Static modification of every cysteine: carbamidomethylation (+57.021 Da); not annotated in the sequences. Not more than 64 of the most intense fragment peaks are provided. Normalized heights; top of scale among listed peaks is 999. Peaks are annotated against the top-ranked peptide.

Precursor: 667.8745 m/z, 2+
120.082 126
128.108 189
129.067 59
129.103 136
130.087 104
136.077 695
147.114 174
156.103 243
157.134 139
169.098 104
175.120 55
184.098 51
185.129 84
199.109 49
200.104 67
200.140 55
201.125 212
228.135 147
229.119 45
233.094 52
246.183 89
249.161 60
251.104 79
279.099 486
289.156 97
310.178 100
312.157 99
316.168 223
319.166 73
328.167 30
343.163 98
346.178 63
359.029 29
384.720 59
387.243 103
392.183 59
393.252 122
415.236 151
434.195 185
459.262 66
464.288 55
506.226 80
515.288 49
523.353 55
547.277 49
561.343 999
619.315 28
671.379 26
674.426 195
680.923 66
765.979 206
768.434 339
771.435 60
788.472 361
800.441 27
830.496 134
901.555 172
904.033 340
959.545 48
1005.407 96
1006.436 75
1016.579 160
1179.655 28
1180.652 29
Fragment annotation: 147.114 -> y1 +K, 246.183 -> y2 +V, 393.252 -> y3 +F, 464.288 -> y4 +A, 561.343 -> y5 +P, 674.426 -> y6 +I, 788.472 -> y7 +N, 901.555 -> y8 +L, 1016.579 -> y9 +D, 1179.655 -> y10 +Y, 156.103 -> b1 +(ac)-I, 319.166 -> b2 +Y, 434.195 -> b3 +D, 547.277 -> b4 +L, 129.103 -> y1-H2O, 130.087 -> y1-NH3, 128.108 -> a1, 169.098 -> PA internal, 200.140 -> LN-CO internal, 201.125 -> DL-CO internal, 228.135 -> LN internal, 229.119 -> DL internal, 251.104 -> YD-CO internal, 279.099 -> YD internal, 316.168 -> PAF internal, 343.163 -> DLN internal, 392.183 -> YDL internal, 415.236 -> PAFV internal, 506.226 -> YDLN internal, 120.082 -> imm. F, 136.077 -> imm. Y, 1180.652 -> y10 isotope
Potential peptides:
- (ac)-IYDLNIPAFVK, almost certain
Elemental formula: C65H99N13O17 | Theoretical neutral mass: 1333.7282 Da | Precursor error: +4.7 ppm | Bond coverage: 10 of 10 | Precursor neutral mass: 1333.734 Da

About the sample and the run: The sample was obtained from Homo sapiens. The protein sample was treated with trypsin for digestion. Method used for fragmentation: HCD.